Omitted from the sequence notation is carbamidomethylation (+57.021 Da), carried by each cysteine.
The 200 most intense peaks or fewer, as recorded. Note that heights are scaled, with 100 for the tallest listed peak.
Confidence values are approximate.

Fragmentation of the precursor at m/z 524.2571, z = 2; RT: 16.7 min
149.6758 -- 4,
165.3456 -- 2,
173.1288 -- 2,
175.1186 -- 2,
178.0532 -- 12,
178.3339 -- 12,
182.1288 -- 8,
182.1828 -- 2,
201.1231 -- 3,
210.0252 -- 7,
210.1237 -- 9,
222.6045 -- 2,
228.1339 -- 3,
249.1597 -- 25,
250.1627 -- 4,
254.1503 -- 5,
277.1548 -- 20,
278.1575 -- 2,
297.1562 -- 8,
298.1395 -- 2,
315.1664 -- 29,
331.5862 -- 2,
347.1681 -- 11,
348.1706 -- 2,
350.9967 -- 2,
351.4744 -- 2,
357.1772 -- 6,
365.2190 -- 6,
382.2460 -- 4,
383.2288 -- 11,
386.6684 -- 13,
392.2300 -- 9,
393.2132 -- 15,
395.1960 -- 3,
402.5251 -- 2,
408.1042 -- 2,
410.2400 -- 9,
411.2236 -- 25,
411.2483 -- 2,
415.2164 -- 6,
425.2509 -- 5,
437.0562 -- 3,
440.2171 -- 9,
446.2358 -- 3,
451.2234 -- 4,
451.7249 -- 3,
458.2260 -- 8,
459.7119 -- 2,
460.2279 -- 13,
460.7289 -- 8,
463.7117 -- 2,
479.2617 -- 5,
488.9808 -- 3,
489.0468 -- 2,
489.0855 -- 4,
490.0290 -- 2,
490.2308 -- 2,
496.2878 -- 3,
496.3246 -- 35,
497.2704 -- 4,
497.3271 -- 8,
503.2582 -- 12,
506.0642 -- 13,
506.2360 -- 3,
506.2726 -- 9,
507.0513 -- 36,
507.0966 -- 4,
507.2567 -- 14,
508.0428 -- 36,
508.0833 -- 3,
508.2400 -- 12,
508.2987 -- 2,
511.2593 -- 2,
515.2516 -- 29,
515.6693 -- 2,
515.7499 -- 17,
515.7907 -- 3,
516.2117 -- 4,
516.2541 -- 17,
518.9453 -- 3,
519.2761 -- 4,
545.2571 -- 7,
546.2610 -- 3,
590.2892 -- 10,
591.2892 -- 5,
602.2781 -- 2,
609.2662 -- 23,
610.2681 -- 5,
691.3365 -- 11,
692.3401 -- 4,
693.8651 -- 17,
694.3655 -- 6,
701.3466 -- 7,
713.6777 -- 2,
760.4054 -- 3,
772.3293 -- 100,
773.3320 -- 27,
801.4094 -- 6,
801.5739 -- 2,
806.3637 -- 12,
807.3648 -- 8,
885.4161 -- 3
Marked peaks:
  175.1186 y1 +R
  347.1681 y3 +DG
  446.2358 y4 +V
  503.2582 y5 +G
  590.2892 y6 +S
  691.3365 y7 +T
  806.3637 y8 +D
  460.2279 y9^2 +L
  357.1772 b4
  458.2260 b5 +T
  545.2571 b6 +S
  602.2781 b7 +G
  701.3466 b8 +V
  451.2234 y9-18^2
  440.2171 b5-18
  515.2516 p-18^2
  348.1706 y3 isotope
  451.7249 y9-18^2 isotope
  460.7289 y9^2 isotope
  515.7499 p-18^2 isotope
  516.2541 p-18^2 2nd isotope
  546.2610 b6 isotope
  591.2892 y6 isotope
  692.3401 y7 isotope
  807.3648 y8 isotope
Suggested sequence: GALDTSGVDGR
Match confidence: very strong, 99%
Runners-up: nothing close
Mods: none | Elemental formula: C41H70N14O18 | Mass error: +0.4 ppm | Matched intensity: 23% | Backbone bonds with an ion: 8 of 10 | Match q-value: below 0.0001 | Observed mass: 1046.500 Da

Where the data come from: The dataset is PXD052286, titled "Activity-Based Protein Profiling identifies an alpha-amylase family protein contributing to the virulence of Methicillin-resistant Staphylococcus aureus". The sample originates from Staphylococcus aureus. Live cells labelled with biotinylated probes (2 µM) or DMSO, lysed in RIPA, streptavidin enrichment, on-bead trypsin digestion, C18 cleanup; nanoLC C18 60 min gradient, Orbitrap Exploris 480 DDA Top20; Proteome Discoverer 2.5. Conditions of this sample: strain: USA300 JE2; material: cells; medium: tryptic soy agar with 100 mM MgCl2; time: 24 h growth; extract: streptavidin enrichment of probe-labelled proteins. Digestion: trypsin. MS2 fragmentation method: CID.